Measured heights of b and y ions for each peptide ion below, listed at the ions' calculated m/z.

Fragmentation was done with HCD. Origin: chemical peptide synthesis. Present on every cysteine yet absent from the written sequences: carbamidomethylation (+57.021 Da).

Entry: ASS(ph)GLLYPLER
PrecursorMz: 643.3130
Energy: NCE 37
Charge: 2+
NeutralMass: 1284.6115
productMz: [159.076, 175.119, 304.162, 326.075, 339.184, 383.096, 417.246, 496.180, 514.298, 677.362, 790.446, 903.530, 960.551]
abundance: [5, 24, 3, 1, 1, 2, 4, 1, 100, 91, 93, 9, 12]
label: ["b2", "y1", "y2", "b3", "y5^2+", "b4", "y3", "b5", "y4", "y5", "y6", "y7", "y8"]

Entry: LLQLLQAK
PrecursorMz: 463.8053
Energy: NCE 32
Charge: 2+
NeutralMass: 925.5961
productMz: [147.113, 218.150, 227.175, 230.150, 346.208, 350.721, 355.234, 407.263, 459.293, 468.318, 572.377, 700.435, 813.519]
abundance: [13, 37, 50, 2, 46, 2, 64, 3, 69, 6, 84, 100, 29]
label: ["y1", "y2", "b2", "y4^2+", "y3", "y6^2+", "b3", "y7^2+", "y4", "b4", "y5", "y6", "y7"]

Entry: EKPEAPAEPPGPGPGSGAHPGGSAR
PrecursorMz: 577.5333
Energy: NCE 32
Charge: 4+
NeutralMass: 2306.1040
productMz: [175.119, 258.145, 272.646, 341.175, 362.187, 402.199, 421.206, 426.709, 447.231, 453.557, 477.231, 485.908, 525.757, 544.284, 554.268, 555.277, 602.794, 631.305, 679.832, 681.343, 706.346, 723.367, 728.358, 809.401, 828.398, 852.410, 896.433, 912.443, 949.463, 953.455, 1050.508, 1103.537]
abundance: [2, 2, 15, 2, 1, 8, 2, 1, 3, 10, 2, 100, 13, 29, 8, 15, 21, 16, 31, 6, 2, 5, 18, 3, 2, 23, 2, 4, 1, 1, 2, 2]
label: ["y1", "b2", "y6^2+", "y7^2+", "b7^2+", "y14^3+", "y15^3+", "b8^2+", "y5", "y16^3+", "y11^2+", "y17^3+", "y12^2+", "y6", "y13^2+", "b5", "y14^2+", "y15^2+", "y16^2+", "y7", "b15^2+", "b7", "y17^2+", "y9", "y19^2+", "b8", "y10", "y21^2+", "b9", "y11", "y12", "b11"]

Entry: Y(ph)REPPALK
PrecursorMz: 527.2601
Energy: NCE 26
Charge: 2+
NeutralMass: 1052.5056
productMz: [147.113, 260.197, 313.620, 331.234, 362.147, 397.665, 400.138, 428.287, 454.207, 525.340, 529.181, 626.233, 654.382, 723.286, 794.323, 907.407]
abundance: [68, 35, 7, 4, 9, 12, 5, 7, 19, 46, 44, 13, 3, 2, 98, 100]
label: ["y1", "y2", "b4^2+", "y3", "b5^2+", "b6^2+", "b2", "y4", "b7^2+", "y5", "b3", "b4", "y6", "b5", "b6", "b7"]

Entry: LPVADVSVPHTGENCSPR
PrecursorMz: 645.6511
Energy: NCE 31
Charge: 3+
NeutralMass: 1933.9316
productMz: [175.119, 211.144, 272.172, 310.213, 359.204, 381.250, 496.277, 508.282, 519.234, 529.228, 577.754, 627.288, 633.277, 670.804, 720.338, 762.320, 777.852, 781.445, 813.370, 819.341, 862.905, 911.431, 920.389, 1057.448, 1154.501, 1253.569, 1340.601]
abundance: [5, 35, 5, 10, 2, 7, 5, 4, 1, 9, 100, 10, 9, 14, 20, 7, 20, 3, 67, 22, 28, 11, 30, 8, 72, 3, 3]
label: ["y1", "b2", "y2", "b3", "y3", "b4", "b5", "b10^2+", "y4", "y9^2+", "y10^2+", "y11^2+", "y5", "y12^2+", "y13^2+", "y6", "y14^2+", "b8", "y15^2+", "y7", "y16^2+", "y17^2+", "y8", "y9", "y10", "y11", "y12"]

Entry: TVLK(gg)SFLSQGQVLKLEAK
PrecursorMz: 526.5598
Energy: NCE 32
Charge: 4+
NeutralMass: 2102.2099
productMz: [147.113, 201.123, 218.150, 314.207, 347.193, 460.277, 493.306, 556.345, 557.335, 597.344, 600.851, 635.039, 657.393, 701.456, 730.927, 774.443, 790.446, 800.524, 895.512, 928.583, 985.604, 1200.695]
abundance: [25, 80, 45, 6, 4, 20, 25, 4, 22, 16, 100, 42, 33, 40, 15, 74, 14, 20, 13, 9, 38, 7]
label: ["y1", "b2", "y2", "b3", "y3", "y4", "y9^2+", "b4", "y10^2+", "y15^3+", "y11^2+", "y16^3+", "y12^2+", "y6", "y13^2+", "y14^2+", "b6", "y7", "y15^2+", "y8", "y9", "y11"]

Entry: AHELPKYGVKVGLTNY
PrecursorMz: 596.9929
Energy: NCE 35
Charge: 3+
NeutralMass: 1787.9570
productMz: [182.081, 209.103, 296.124, 338.146, 338.692, 397.172, 420.224, 448.735, 451.230, 498.269, 548.283, 562.317, 611.851, 621.348, 640.362, 669.874, 676.378, 696.904, 747.427, 794.441, 804.449, 839.441, 950.531, 995.531, 1113.594, 1123.626]
abundance: [39, 100, 11, 98, 2, 2, 3, 2, 43, 1, 3, 4, 3, 1, 3, 2, 2, 2, 2, 3, 2, 1, 4, 4, 2, 1]
label: ["y1", "b2", "y2", "b3", "b6^2+", "y3", "b7^2+", "b8^2+", "b4", "b9^2+", "b5", "b10^2+", "b11^2+", "y11^2+", "b12^2+", "y12^2+", "b6", "b13^2+", "b14^2+", "y7", "b15^2+", "b7", "y9", "b9", "y10", "b10"]

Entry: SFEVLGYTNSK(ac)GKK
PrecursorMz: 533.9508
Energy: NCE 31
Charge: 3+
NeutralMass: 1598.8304
productMz: [147.113, 235.108, 332.229, 364.150, 402.732, 463.219, 484.264, 502.335, 512.775, 569.317, 589.367, 618.851, 683.372, 703.410, 756.906, 804.457, 967.521, 1024.542, 1137.626]
abundance: [8, 42, 7, 21, 9, 5, 15, 4, 65, 100, 10, 42, 71, 18, 3, 39, 14, 57, 19]
label: ["y1", "b2", "y3", "b3", "y7^2+", "b4", "y8^2+", "y4", "y9^2+", "y10^2+", "y5", "y11^2+", "y12^2+", "y6", "y13^2+", "y7", "y8", "y9", "y10"]

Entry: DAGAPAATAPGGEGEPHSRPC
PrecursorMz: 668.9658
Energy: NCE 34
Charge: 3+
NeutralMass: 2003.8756
productMz: [179.048, 187.071, 244.093, 276.101, 315.130, 328.650, 377.177, 432.202, 470.209, 483.220, 519.234, 554.257, 563.241, 591.751, 640.278, 656.293, 675.796, 726.320, 753.346, 761.839, 797.357, 845.884, 882.389, 939.410, 1068.453, 1125.474, 1182.496, 1279.548, 1350.586, 1451.633, 1522.670]
abundance: [6, 38, 100, 11, 16, 4, 13, 4, 2, 2, 11, 2, 4, 7, 90, 4, 15, 4, 48, 5, 3, 6, 2, 11, 2, 3, 8, 43, 5, 3, 1]
label: ["y1", "b2", "b3", "y2", "b4", "y5^2+", "y6^2+", "y3", "y8^2+", "b6", "y4", "b7", "y10^2+", "y11^2+", "y12^2+", "y5", "y13^2+", "y14^2+", "y6", "y15^2+", "y16^2+", "y17^2+", "y7", "y8", "y9", "y10", "y11", "y12", "y13", "y14", "y15"]

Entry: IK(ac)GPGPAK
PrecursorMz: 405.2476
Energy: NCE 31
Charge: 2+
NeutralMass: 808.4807
productMz: [147.113, 218.150, 284.197, 315.203, 341.218, 348.706, 372.224, 469.277, 495.293, 526.298, 663.382, 696.404]
abundance: [9, 3, 15, 16, 4, 8, 12, 24, 10, 100, 1, 60]
label: ["y1", "y2", "b2", "y3", "b3", "y7^2+", "y4", "y5", "b5", "y6", "b7", "y7"]

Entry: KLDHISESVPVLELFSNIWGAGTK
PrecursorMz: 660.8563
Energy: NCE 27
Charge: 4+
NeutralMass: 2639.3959
productMz: [147.113, 248.160, 305.182, 310.164, 347.698, 366.706, 369.533, 376.219, 402.556, 433.241, 440.250, 455.735, 467.243, 483.265, 494.272, 505.269, 520.959, 540.777, 553.796, 569.982, 597.319, 603.330, 607.356, 619.320, 659.872, 661.841, 694.388, 724.393, 732.404, 767.917, 780.935, 816.443, 823.431, 846.447, 854.469, 897.985, 910.463, 933.479, 955.007, 1009.531, 1011.549, 1080.547, 1193.631, 1205.652, 1322.674, 1447.779]
abundance: [4, 2, 10, 3, 1, 2, 2, 5, 1, 31, 9, 8, 3, 10, 3, 29, 6, 7, 20, 3, 2, 45, 4, 68, 36, 5, 2, 100, 17, 1, 35, 6, 2, 26, 7, 3, 5, 48, 9, 31, 9, 29, 5, 5, 3, 2]
label: ["y1", "y2", "y3", "y6^2+", "b6^2+", "y7^2+", "b10^3+", "y4", "b11^3+", "y5", "b12^3+", "b8^2+", "y9^2+", "b13^3+", "b4", "b9^2+", "b14^3+", "y10^2+", "b10^2+", "b15^3+", "y11^2+", "b11^2+", "b5", "y6", "b12^2+", "y12^2+", "b6", "b13^2+", "y7", "y14^2+", "b14^2+", "y15^2+", "b7", "y8", "b15^2+", "b16^2+", "b8", "y9", "b17^2+", "b9", "b18^2+", "y10", "y11", "b11", "y12", "b13"]

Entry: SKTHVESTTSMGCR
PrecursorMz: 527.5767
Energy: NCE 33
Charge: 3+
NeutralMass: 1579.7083
productMz: [175.119, 216.134, 227.624, 262.109, 277.158, 305.625, 317.182, 335.150, 341.680, 356.149, 385.196, 392.171, 435.719, 454.241, 486.243, 523.212, 529.759, 553.309, 610.244, 632.774, 682.352, 711.291, 769.384, 812.339, 870.432, 899.371, 971.479, 1028.414, 1058.511, 1127.482]
abundance: [8, 7, 2, 5, 4, 3, 2, 3, 14, 2, 6, 73, 4, 17, 4, 54, 2, 10, 100, 2, 11, 45, 7, 9, 10, 14, 3, 8, 4, 4]
label: ["y1", "b2", "b4^2+", "y4^2+", "b5^2+", "y5^2+", "b3", "y2", "b6^2+", "y6^2+", "b7^2+", "y3", "b8^2+", "b4", "b9^2+", "y4", "b10^2+", "b5", "y5", "y11^2+", "b6", "y6", "b7", "y7", "b8", "y8", "b9", "y9", "b10", "y10"]

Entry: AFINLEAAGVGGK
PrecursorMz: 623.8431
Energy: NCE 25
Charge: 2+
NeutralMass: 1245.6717
productMz: [147.113, 204.134, 219.113, 261.156, 332.197, 360.224, 401.227, 417.246, 446.240, 458.248, 488.283, 514.790, 559.324, 588.325, 688.362, 759.404, 801.446, 830.441, 887.462, 915.489, 986.531, 1028.573]
abundance: [2, 5, 78, 26, 22, 4, 6, 20, 22, 3, 22, 32, 58, 4, 92, 2, 49, 3, 2, 100, 3, 39]
label: ["y1", "y2", "b2", "y3", "b3", "y4", "y9^2+", "y5", "b4", "y10^2+", "y6", "y11^2+", "b5", "y12^2+", "y8", "b7", "y9", "b8", "b9", "y10", "b10", "y11"]

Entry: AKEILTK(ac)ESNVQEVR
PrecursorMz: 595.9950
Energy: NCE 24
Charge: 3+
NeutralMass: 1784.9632
productMz: [175.119, 200.139, 266.148, 274.187, 315.682, 328.703, 329.182, 372.704, 403.230, 413.755, 416.220, 442.266, 478.277, 480.741, 521.793, 531.289, 555.350, 565.794, 578.814, 616.318, 628.348, 630.357, 656.398, 672.859, 692.378, 729.402, 744.400, 756.899, 793.923, 826.503, 831.432, 955.546, 960.474, 1042.578, 1130.580, 1156.621, 1255.689]
abundance: [13, 10, 5, 14, 9, 1, 7, 3, 27, 11, 8, 22, 13, 4, 9, 100, 36, 28, 15, 37, 30, 44, 19, 18, 3, 3, 34, 5, 3, 15, 48, 16, 32, 6, 3, 12, 5]
label: ["y1", "b2", "y4^2+", "y2", "y5^2+", "b6^2+", "b3", "y6^2+", "y3", "b7^2+", "y7^2+", "b4", "b8^2+", "y8^2+", "b9^2+", "y4", "b5", "y9^2+", "b10^2+", "y10^2+", "b11^2+", "y5", "b6", "y11^2+", "b12^2+", "y12^2+", "y6", "b13^2+", "y13^2+", "b7", "y7", "b8", "y8", "b9", "y9", "b10", "b11"]